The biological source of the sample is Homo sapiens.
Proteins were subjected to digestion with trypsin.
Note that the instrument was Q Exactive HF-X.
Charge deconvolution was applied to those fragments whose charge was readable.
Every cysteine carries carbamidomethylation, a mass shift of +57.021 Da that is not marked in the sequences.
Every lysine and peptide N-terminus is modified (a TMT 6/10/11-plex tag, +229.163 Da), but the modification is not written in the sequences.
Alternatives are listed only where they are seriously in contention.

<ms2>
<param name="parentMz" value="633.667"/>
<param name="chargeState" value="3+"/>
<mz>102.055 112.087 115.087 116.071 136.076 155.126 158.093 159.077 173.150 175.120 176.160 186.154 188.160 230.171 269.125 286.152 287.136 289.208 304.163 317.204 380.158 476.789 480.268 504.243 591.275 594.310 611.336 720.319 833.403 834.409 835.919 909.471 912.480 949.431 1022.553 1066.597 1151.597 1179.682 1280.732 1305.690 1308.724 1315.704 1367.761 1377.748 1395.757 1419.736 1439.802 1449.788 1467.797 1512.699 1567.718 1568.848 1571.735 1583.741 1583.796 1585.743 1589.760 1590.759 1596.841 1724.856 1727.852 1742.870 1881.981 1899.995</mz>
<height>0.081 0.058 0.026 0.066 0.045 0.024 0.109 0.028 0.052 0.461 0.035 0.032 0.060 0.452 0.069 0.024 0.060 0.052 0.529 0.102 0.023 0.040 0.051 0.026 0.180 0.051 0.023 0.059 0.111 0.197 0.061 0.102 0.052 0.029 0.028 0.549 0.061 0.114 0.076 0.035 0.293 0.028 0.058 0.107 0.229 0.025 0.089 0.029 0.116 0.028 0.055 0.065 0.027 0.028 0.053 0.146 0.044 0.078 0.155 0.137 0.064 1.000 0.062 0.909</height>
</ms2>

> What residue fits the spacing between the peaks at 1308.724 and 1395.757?
The difference is 87.033, which corresponds to serine (S), residue mass 87.032.

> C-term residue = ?
Arginine, written R.

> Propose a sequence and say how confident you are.
SYNKDLESAEER, 0.99

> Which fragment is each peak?
- b5, 1066.60
- y2, 304.16
- y1, 175.12
- tag ion, 230.17
- b7, 1308.72
- b8, 1395.76
- y5, 591.28
- b6, 1179.68
- y7, 833.40
- y1-NH3, 158.09
- b8-H2O, 1377.75
- b1, 317.20
- imm E, 102.06
- a7, 1280.73
- y2-NH3, 287.14
- y6, 720.32
- imm R-NH3, 112.09
- a8, 1367.76
- a1, 289.21
- b3, 594.31
- b2, 480.27
- imm Y, 136.08
- y9, 1305.69
- internal SA, 159.08
- y4, 504.24
- y10, 1419.74
- y2-H2O, 286.15